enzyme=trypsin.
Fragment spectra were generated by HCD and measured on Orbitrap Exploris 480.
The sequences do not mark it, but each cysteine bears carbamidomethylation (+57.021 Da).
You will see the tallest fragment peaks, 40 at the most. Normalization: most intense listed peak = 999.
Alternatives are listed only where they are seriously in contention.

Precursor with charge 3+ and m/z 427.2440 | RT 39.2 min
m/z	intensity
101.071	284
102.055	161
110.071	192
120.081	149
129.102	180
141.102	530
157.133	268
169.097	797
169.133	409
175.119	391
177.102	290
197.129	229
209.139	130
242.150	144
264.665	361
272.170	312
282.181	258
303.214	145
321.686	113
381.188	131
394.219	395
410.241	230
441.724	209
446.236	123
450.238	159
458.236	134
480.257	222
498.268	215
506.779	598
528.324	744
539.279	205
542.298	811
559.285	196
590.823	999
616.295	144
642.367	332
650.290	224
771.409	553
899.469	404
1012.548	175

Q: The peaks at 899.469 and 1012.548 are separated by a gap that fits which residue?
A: gap=113.079; residue=leucine or isoleucine (L/I); residue mass=113.084

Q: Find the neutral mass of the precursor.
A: With 1.00728 as the proton mass, (m/z − 1.00728) × 3 = 1278.710 Da.

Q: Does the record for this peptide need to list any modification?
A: No modification to report.

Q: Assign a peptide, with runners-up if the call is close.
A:
  VPALQENPQKR 0.99

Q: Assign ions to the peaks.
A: y10++ 590.82 | y9++ 542.30 | internal PA 169.10 | y4 528.32 | y8++ 506.78 | y6 771.41 | internal PA-CO 141.10 | a2 169.13 | y7 899.47 | y10+++ 394.22 | y1 175.12 | y4++ 264.67 | y5 642.37 | immonium Q 101.07 | internal PAL 282.18 | internal PALQ 410.24 | b2 197.13 | y8-NH3++ 498.27 | y7-NH3++ 441.72 | internal PALQE 539.28 | y8 1012.55 | immonium E 102.06 | y7++ 450.24 | y2 303.21 | internal LQ 242.15 | y5++ 321.69
Apparently also in the isolation window: TAHAVIQTGEPR, 3+, precursor 427.23. Ions: y2 272.17 | b4 381.19 | y4 458.24 | b5 480.26 | y5 559.29